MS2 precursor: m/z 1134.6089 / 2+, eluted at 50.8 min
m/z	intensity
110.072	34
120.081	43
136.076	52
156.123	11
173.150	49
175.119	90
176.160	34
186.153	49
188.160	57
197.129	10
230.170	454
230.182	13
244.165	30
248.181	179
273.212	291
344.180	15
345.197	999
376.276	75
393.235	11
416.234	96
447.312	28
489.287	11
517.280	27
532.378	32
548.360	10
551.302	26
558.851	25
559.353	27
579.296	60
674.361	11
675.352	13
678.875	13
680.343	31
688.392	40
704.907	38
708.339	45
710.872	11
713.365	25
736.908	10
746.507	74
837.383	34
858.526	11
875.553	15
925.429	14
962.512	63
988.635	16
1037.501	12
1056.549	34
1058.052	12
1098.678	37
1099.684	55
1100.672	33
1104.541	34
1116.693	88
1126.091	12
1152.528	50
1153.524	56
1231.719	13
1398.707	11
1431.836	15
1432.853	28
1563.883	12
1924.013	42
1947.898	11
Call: [TMT6plex]-N[Deamidated]AYEESLDQLETLK[TMT6plex]R
P(correct): 99%
Modifications: a TMT 6/10/11-plex tag on the N-terminus, deamidation on N1 and a TMT 6/10/11-plex tag on K14
Chemical formula: C93[13C]8H164N22[15N]2O34
Mass error: -0.8 ppm
Share of listed intensity explained: 65%
Neutral mass: 2267.203 Da
Peak annotations: 136.076 = immonium Y, 175.119 = y1, 230.170 = cleaved tag, 344.180 = internal-LET, 345.197 = b1, 416.234 = b2, 532.378 = y2, 551.302 = a3, 558.851 = y7++, 559.353 = y7++ isotope, 579.296 = b3, 680.343 = a4, 708.339 = b4, 746.507 = y4, 837.383 = b5, 858.526 = y5-NH3, 875.553 = y5, 962.512 = y14++, 988.635 = y6, 1037.501 = b7, 1098.678 = y7-H2O, 1116.693 = y7, 1126.091 = precursor-NH3++, 1152.528 = b8, 1153.524 = b8 isotope, 1231.719 = y8, 1431.836 = y10, 1924.013 = y14

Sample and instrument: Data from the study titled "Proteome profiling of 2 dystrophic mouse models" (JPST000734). This sample is of Mus musculus origin. Sample details: strain: C57BL/6 background; material: tibialis anterior muscle; health: mixed: healthy and Duchenne muscular dystrophy models; time: 80 weeks of age; multiplexed genotypes: wild type, mdx, mdx52 (3 mice each); fraction: IEF fraction 23. The proteins underwent trypsin digestion. The spectra come from Q Exactive, and fragmentation was by HCD.